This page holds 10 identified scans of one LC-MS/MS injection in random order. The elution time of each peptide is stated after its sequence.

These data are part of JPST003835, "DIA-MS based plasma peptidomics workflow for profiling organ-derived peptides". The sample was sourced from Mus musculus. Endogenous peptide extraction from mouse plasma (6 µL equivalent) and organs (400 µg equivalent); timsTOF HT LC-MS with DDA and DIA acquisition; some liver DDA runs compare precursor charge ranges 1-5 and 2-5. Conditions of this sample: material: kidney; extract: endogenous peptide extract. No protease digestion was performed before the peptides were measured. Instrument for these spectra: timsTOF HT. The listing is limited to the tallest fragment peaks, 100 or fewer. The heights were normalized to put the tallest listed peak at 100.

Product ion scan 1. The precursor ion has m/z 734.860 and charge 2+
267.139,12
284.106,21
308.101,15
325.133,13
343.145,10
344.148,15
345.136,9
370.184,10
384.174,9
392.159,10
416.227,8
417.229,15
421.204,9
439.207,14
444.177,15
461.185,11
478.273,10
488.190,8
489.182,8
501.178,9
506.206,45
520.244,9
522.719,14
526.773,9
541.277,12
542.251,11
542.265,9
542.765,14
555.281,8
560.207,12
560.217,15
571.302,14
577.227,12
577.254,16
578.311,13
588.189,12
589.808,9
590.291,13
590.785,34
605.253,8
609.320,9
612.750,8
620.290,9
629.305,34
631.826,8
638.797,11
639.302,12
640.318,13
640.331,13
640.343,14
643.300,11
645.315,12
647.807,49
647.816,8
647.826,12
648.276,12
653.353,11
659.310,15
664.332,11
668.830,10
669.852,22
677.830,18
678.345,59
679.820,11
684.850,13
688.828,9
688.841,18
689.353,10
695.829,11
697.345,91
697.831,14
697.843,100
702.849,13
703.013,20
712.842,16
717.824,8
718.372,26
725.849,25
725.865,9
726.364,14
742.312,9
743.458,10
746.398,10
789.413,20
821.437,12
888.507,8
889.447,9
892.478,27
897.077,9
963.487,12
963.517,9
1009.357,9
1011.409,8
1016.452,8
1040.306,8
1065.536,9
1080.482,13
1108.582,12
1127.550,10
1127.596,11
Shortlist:
  NPMYAAKDSTSKVG (confidence 0.99)
Peaks accounted for: 578.311 is y6 | 821.437 is y8 | 892.478 is y9 | 963.517 is y10 | 629.305 is y12^2 | 677.830 is y13^2 | 343.145 is b3 | 506.206 is b4 | 577.254 is b5 | 648.276 is b6 | 647.807 is b12^2 | 697.345 is b13^2 | 1108.582 is y11-H2O | 555.281 is y11-NH3^2 | 668.830 is y13-H2O^2 | 325.133 is b3-H2O | 488.190 is b4-H2O | 489.182 is b4-NH3 | 560.217 is b5-NH3 | 638.797 is b12-H2O^2 | 639.302 is b12-NH3^2 | 688.828 is b13-NH3^2 | 620.290 is a6 | 725.849 is precursor-H2O^2 | 697.843 is b13^2 13C
Recorded at 9.4 min

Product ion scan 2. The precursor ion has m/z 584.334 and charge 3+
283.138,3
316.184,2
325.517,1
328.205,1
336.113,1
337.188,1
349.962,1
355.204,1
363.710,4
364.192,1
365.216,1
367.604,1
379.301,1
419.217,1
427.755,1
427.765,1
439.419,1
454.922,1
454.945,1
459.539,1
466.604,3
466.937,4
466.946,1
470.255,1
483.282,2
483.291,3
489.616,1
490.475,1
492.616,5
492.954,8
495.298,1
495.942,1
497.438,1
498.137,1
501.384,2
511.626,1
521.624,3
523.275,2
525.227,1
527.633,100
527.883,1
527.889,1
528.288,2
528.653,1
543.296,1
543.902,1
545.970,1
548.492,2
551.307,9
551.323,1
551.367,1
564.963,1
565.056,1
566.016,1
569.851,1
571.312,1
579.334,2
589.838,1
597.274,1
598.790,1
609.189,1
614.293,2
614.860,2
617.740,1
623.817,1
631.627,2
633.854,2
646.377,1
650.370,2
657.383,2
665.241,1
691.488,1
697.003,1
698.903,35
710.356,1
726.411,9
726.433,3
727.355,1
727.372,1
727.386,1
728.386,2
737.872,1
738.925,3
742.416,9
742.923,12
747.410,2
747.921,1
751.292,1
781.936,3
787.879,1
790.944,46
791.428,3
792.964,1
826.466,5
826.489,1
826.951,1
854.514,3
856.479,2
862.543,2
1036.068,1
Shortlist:
  VAPSPANFIKPGKQPLS (confidence 0.99)
Peaks accounted for: 316.184 is y3 | 726.411 is y7 | 363.710 is y7^2 | 854.514 is y8 | 427.755 is y8^2 | 614.860 is y11^2 | 650.370 is y12^2 | 698.903 is y13^2 | 742.416 is y14^2 | 790.944 is y15^2 | 527.633 is y15^3 | 826.466 is y16^2 | 551.307 is y16^3 | 355.204 is b4 | 781.936 is y15-H2O^2 | 337.188 is b4-H2O | 283.138 is int(PAN) | 543.296 is int(PANFI) | 614.293 is int(PSPANF) | 742.923 is y14^2 13C
Recorded at 26.6 min

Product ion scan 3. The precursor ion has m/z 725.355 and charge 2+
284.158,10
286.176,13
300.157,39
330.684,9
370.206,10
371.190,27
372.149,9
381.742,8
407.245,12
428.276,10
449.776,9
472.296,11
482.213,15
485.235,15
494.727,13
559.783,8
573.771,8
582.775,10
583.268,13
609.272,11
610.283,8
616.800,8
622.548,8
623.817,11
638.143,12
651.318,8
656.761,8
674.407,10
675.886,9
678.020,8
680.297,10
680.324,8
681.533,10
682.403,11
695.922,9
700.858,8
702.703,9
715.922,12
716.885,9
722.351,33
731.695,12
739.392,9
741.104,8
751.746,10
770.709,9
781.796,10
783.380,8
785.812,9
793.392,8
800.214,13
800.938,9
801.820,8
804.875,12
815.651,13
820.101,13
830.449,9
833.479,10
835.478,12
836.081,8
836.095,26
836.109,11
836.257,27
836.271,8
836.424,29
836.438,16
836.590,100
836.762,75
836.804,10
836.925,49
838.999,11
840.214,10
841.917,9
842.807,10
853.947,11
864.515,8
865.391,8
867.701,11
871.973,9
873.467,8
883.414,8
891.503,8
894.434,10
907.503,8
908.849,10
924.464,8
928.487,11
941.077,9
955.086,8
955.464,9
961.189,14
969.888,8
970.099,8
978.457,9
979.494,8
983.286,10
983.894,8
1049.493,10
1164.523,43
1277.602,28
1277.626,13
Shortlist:
  DALANAAGHLDDLPG (confidence 0.99)
Peaks accounted for: 286.176 is y3 | 894.434 is y9 | 300.157 is b3 | 371.190 is b4 | 485.235 is b5 | 1049.493 is b11 | 1164.523 is b12 | 582.775 is b12^2 | 1277.602 is b13 | 623.817 is y13-NH3^2 | 610.283 is b7-NH3 | 573.771 is b12-H2O^2
Recorded at 30.2 min

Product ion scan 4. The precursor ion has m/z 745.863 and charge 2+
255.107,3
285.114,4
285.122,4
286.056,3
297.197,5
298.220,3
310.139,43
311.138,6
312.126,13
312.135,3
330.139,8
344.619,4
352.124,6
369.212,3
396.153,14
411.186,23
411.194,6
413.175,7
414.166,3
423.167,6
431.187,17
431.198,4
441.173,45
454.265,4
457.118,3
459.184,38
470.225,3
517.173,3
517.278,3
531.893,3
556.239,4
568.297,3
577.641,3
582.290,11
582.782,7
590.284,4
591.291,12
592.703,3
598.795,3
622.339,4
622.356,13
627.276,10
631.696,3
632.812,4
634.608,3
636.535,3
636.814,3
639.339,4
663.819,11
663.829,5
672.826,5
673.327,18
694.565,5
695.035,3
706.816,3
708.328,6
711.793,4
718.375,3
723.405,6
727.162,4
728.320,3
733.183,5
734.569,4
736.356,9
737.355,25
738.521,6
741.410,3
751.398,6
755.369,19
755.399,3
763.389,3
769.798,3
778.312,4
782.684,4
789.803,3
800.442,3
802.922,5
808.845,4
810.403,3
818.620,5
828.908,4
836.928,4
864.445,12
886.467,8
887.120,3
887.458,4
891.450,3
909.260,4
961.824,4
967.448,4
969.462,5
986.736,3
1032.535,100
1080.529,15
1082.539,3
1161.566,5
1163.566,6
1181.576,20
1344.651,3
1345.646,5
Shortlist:
  GGGSAEPAKPDITYQ (confidence 0.99)
Peaks accounted for: 310.139 is y2 | 411.186 is y3 | 736.356 is y6 | 864.445 is y7 | 1032.535 is y9 | 1161.566 is y10 | 330.139 is b5 | 459.184 is b6 | 556.239 is b7 | 627.276 is b8 | 755.369 is b9 | 967.448 is b11 | 1080.529 is b12 | 1181.576 is b13 | 591.291 is b13^2 | 1344.651 is b14 | 672.826 is b14^2 | 312.126 is b5-H2O | 441.173 is b6-H2O | 1163.566 is b13-H2O | 582.290 is b13-H2O^2 | 582.782 is b13-NH3^2 | 663.819 is b14-H2O^2 | 431.187 is a6 | 737.355 is precursor-NH3^2 | 454.265 is int(KPDI) | 590.284 is int(PDITY) | 622.356 is int(PAKPDI)
Recorded at 14.6 min

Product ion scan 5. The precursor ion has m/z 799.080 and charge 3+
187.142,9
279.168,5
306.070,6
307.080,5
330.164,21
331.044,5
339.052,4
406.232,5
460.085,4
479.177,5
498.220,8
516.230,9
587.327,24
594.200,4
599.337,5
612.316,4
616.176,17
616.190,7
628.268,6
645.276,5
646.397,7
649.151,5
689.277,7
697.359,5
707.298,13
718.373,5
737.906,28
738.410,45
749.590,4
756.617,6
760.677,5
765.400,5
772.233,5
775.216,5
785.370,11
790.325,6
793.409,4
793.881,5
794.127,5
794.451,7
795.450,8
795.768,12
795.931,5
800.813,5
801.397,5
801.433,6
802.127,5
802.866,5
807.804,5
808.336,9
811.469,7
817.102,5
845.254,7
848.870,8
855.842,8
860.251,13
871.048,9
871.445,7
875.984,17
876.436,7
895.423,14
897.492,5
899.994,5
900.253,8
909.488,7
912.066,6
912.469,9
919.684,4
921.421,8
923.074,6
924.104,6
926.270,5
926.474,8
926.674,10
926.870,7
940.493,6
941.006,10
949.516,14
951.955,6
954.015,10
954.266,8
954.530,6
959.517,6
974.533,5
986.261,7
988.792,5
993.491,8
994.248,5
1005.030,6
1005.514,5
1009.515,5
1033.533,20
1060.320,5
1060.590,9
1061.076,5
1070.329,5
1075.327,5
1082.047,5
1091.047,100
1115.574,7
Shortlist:
  TIDGEEYIPFKQYAGKYILF (confidence 0.99)
Peaks accounted for: 279.168 is y2 | 811.469 is y7 | 406.232 is y7^2 | 974.533 is y8 | 737.906 is y12^2 | 794.451 is y13^2 | 875.984 is y14^2 | 940.493 is y15^2 | 1005.030 is y16^2 | 1033.533 is y17^2 | 1091.047 is y18^2 | 765.400 is y19^3 | 330.164 is b3 | 516.230 is b5 | 645.276 is b6 | 808.336 is b7 | 921.421 is b8 | 1115.574 is b19^2 | 1082.047 is y18-H2O^2 | 498.220 is b5-H2O | 790.325 is b7-H2O | 993.491 is b17-H2O^2 | 187.142 is a2 | 793.409 is precursor-NH3^3 | 479.177 is int(GEEY) | 738.410 is y12^2 13C
Recorded at 46.2 min

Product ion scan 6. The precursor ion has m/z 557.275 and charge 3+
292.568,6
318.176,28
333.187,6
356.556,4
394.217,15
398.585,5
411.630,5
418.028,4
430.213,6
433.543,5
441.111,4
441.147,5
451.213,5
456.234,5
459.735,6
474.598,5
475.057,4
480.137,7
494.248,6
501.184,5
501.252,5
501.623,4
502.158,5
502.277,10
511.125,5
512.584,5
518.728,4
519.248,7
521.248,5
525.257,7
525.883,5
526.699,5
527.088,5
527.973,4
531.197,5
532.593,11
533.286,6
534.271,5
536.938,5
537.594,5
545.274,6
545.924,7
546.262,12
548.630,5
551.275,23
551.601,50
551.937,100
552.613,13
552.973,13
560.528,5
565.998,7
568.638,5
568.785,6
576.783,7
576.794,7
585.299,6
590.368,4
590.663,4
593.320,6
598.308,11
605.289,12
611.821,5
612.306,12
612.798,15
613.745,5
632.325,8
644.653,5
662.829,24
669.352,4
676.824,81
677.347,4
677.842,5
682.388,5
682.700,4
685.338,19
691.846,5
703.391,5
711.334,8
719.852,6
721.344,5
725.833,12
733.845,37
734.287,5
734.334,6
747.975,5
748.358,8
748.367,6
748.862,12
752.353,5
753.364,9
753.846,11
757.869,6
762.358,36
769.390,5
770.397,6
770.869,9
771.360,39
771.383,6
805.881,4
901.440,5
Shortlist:
  RMLTERMFSAENGK (confidence 0.99)
Peaks accounted for: 318.176 is y3 | 605.289 is y6 | 752.353 is y7 | 691.846 is y12^2 | 502.277 is b4 | 394.217 is b6^2 | 459.735 is b7^2 | 576.783 is b9^2 | 612.306 is b10^2 | 676.824 is b11^2 | 733.845 is b12^2 | 762.358 is b13^2 | 734.334 is y7-H2O | 748.358 is y13-H2O^2 | 770.397 is b6-NH3 | 901.440 is b7-NH3 | 753.364 is b13-H2O^2 | 753.846 is b13-NH3^2 | 551.275 is precursor-H2O^3 | 551.601 is precursor-NH3^3 | 748.862 is y13-H2O^2 13C
Recorded at 15.8 min

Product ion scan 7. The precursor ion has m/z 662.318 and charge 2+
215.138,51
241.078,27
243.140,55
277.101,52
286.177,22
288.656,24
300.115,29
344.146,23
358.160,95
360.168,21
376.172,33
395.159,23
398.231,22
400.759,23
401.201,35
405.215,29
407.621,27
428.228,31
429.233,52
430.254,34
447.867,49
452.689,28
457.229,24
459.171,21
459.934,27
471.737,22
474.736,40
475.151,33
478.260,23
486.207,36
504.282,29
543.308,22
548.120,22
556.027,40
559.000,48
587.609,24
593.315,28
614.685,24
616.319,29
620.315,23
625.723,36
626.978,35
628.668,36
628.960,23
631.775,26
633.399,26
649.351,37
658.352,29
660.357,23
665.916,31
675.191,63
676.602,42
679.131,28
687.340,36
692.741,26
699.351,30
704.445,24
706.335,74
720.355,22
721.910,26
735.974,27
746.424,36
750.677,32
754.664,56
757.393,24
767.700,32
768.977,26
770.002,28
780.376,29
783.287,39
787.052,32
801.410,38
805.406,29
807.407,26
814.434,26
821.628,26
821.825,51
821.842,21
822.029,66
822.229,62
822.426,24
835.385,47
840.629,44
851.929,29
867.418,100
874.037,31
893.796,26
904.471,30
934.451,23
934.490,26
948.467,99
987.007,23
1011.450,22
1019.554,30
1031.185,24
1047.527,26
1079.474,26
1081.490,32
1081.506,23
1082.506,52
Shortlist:
  IEDVSKEFVEE (confidence 0.99)
Peaks accounted for: 277.101 is y2 | 376.172 is y3 | 780.376 is y6 | 867.418 is y7 | 1081.506 is y9 | 358.160 is b3 | 457.229 is b4 | 801.410 is b7 | 401.201 is b7^2 | 948.467 is b8 | 474.736 is b8^2 | 1047.527 is b9 | 215.138 is a2 | 429.233 is a4
Recorded at 21.6 min

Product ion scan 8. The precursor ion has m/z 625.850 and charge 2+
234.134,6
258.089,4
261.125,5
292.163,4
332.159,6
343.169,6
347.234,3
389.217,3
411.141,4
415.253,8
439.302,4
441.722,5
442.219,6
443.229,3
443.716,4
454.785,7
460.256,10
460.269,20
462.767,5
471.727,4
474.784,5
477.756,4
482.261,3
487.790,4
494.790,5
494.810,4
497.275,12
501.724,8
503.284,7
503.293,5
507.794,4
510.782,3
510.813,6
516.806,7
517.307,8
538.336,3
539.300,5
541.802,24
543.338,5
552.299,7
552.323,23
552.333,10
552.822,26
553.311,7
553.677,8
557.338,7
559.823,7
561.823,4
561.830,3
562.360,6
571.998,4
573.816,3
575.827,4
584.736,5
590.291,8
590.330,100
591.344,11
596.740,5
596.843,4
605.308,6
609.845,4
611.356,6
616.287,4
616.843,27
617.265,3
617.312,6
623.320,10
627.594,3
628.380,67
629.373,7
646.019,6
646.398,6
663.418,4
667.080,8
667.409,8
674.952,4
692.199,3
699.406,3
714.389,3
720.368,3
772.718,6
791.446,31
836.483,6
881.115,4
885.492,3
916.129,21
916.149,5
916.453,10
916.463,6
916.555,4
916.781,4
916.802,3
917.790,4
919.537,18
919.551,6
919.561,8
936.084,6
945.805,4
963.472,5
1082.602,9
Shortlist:
  APYKYPRKVE (confidence 0.99)
Peaks accounted for: 628.380 is y5 | 791.446 is y6 | 919.537 is y7 | 460.269 is y7^2 | 1082.602 is y8 | 541.802 is y8^2 | 590.330 is y9^2 | 332.159 is b3 | 460.256 is b4 | 623.320 is b5 | 720.368 is b6 | 552.323 is b9^2 | 611.356 is y5-NH3 | 443.229 is b4-NH3 | 605.308 is b5-H2O | 616.843 is precursor-H2O^2 | 261.125 is int(PY) | 292.163 is int(YK) | 389.217 is int(PYK) | 552.822 is b9^2 13C
Recorded at 6.7 min

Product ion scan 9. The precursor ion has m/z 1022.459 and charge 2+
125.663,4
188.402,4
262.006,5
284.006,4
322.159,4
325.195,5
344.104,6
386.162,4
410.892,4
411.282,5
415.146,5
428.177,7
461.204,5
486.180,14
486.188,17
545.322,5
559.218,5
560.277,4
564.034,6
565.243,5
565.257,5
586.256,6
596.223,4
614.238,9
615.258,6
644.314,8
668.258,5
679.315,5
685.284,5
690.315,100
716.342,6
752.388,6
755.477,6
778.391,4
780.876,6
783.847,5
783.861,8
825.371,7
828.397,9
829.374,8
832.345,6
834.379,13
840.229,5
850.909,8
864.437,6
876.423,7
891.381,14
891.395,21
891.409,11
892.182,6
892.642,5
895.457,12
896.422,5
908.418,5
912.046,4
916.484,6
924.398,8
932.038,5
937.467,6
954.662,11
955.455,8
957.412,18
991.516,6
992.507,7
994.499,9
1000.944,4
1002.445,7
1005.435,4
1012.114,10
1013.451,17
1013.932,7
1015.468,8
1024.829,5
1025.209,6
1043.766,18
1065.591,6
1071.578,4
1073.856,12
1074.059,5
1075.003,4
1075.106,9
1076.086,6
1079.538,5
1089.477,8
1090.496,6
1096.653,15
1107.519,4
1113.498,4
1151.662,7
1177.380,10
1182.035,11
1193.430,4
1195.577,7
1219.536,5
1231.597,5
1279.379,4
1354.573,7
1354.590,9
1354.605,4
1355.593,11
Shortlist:
  (ac)-GEDAAQAEKFQHPNTDML (confidence 0.99)
Peaks accounted for: 690.315 is y6 | 850.909 is y15^2 | 908.418 is y16^2 | 344.104 is b3 | 415.146 is b4 | 486.180 is b5 | 614.238 is b6 | 685.284 is b7 | 1089.477 is b10 | 1354.605 is b12 | 891.395 is b16^2 | 461.204 is y4-H2O | 596.223 is b6-H2O | 668.258 is b7-NH3 | 924.398 is b9-H2O | 825.371 is b15-NH3^2 | 1013.451 is precursor-H2O^2 | 1013.932 is precursor-NH3^2 | 428.177 is int(PNTD) | 559.218 is int(PNTDM)
Recorded at 26.6 min

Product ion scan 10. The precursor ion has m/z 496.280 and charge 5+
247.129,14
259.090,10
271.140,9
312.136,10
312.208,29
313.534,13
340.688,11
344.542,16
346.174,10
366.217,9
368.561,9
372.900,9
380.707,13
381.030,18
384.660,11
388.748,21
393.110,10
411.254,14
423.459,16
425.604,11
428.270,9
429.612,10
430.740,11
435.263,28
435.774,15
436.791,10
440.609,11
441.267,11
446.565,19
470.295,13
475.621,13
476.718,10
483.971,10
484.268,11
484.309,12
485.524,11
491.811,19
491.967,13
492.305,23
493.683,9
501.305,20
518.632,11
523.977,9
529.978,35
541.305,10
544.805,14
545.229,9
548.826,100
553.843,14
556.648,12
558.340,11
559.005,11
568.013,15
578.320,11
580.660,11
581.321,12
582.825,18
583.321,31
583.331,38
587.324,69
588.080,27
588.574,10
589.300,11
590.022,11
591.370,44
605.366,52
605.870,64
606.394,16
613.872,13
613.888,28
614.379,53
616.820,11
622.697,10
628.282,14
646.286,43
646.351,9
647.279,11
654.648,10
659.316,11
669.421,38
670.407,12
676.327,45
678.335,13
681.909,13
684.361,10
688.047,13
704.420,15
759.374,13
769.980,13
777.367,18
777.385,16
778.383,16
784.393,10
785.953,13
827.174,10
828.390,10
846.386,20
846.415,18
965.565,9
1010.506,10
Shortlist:
  RLRKSPMINLKYSLTSREGDL (confidence 0.99)
Peaks accounted for: 247.129 is y2 | 589.300 is y5 | 676.327 is y6 | 777.367 is y7 | 435.263 is b7^2 | 491.811 is b8^2 | 548.826 is b9^2 | 366.217 is b9^3 | 605.366 is b10^2 | 669.421 is b11^2 | 529.978 is b13^3 | 759.374 is y7-H2O | 312.208 is b5-H2O^2 | 965.565 is b8-NH3 | 785.953 is b13-NH3^2 | 605.870 is b10^2 13C
Recorded at 23.3 min